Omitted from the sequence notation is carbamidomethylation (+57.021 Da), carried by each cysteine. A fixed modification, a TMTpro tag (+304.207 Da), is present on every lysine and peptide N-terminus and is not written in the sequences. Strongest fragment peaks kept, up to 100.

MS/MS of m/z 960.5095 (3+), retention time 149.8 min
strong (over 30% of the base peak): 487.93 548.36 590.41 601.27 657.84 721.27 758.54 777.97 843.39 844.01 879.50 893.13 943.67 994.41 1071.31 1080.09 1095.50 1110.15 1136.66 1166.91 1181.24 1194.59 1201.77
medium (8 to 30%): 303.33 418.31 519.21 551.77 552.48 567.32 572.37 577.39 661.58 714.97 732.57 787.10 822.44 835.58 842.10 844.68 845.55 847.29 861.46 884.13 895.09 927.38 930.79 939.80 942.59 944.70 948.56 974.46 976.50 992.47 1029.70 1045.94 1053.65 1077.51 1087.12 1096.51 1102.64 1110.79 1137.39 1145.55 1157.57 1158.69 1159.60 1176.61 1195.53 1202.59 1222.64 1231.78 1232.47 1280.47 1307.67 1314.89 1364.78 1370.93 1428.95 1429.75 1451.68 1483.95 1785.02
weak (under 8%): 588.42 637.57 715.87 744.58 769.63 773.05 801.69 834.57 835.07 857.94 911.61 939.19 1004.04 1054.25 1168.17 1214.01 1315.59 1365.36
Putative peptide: LTNVLEQVLNSGLVTDGTMATDQR, secure, 99%
Mods: only the fixed ones; Chemical formula: C115[13C]7H208N32[15N]2O43S; Calculated mass: 2878.5031 Da; Precursor error: +1.2 ppm; Intensity explained: 64%; Cleavages seen: 18 of 23; Source protein: D-2-hydroxyglutarate dehydrogenase, mitochondrial (D2hgdh, Q8CIM3); Position in protein: 368-391; Organism: Mus musculus; Observed mass: 2878.507 Da
Marked peaks:
| m/z | ion |
|---|---|
| 303.33 | y2 |
| 418.31 | y3 or b1 |
| 487.93 | b6(2+) |
| 519.21 | y4 |
| 548.36 | y10(2+) |
| 572.37 | y5-18 |
| 590.41 | y5 |
| 721.27 | y6 |
| 732.57 | b4 |
| 777.97 | b12-18(2+) |
| 787.10 | b12(2+) |
| 822.44 | y7 |
| 834.57 | b13-18(2+) |
| 843.39 | b13(2+) |
| 845.55 | b5 |
| 861.46 | y8-18 |
| 879.50 | y8 |
| 884.13 | b14-18(2+) |
| 893.13 | b14(2+) |
| 943.67 | b15(2+) |
| 974.46 | b6 |
| 976.50 | y9-18 |
| 994.41 | y9 |
| 1029.70 | b17(2+) |
| 1071.31 | b18-18(2+) |
| 1077.51 | y10-18 |
| 1080.09 | b18(2+) |
| 1095.50 | y10 |
| 1096.51 | y10 iso1 |
| 1102.64 | b7 |
| 1136.66 | b19-18(2+) |
| 1145.55 | b19(2+) |
| 1176.61 | y11-18 |
| 1181.24 | y22(2+) or b20(2+) |
| 1194.59 | y11 |
| 1195.53 | y11 iso1 |
| 1201.77 | b8 |
| 1202.59 | b8 iso1 |
| 1222.64 | b21-18(2+) or y23-18(2+) |
| 1231.78 | y23(2+) or b21(2+) |
| 1280.47 | b22-18(2+) |
| 1307.67 | y12 |
| 1314.89 | b9 |
| 1364.78 | y13 |
| 1428.95 | b10 |
| 1429.75 | b10 iso1 |
| 1451.68 | y14 |
| 1785.02 | b14 |

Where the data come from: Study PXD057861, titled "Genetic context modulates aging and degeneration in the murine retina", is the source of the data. This one is from Mus musculus. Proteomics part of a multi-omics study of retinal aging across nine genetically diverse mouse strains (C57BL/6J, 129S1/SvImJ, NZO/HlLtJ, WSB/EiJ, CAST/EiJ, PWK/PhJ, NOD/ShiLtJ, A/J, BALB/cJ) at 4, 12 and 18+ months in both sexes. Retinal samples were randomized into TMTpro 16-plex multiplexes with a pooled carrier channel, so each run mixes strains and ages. The enzyme used for digestion was trypsin. Peptides were fragmented with CID and the spectra were recorded on Orbitrap Eclipse. Fragments were measured at unit resolution, so match them within 0.5 m/z.